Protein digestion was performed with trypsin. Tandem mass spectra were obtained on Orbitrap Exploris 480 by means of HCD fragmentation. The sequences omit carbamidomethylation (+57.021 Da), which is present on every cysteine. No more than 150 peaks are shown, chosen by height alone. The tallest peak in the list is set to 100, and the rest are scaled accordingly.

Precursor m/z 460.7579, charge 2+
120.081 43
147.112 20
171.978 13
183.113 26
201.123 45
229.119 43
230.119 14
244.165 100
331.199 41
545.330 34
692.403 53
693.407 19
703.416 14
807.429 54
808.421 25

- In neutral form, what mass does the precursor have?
  919.501 Da, where the mass equals 2 times (m/z − 1.00728).

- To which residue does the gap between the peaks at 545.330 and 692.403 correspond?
  It works out to 147.073, which fits phenylalanine (F) (residue mass 147.068).

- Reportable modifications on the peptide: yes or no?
  Modifications to report: none.

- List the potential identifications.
  LDFTLSPK
How sure: high, 99%

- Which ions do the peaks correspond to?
  y1 = 147.112 | y2 = 244.165 | y3 = 331.199 | y5 = 545.330 | y6 = 692.403 | y7 = 807.429 | b2 = 229.119 | a2 = 201.123 | immonium F = 120.081 | y6 M+1 = 693.407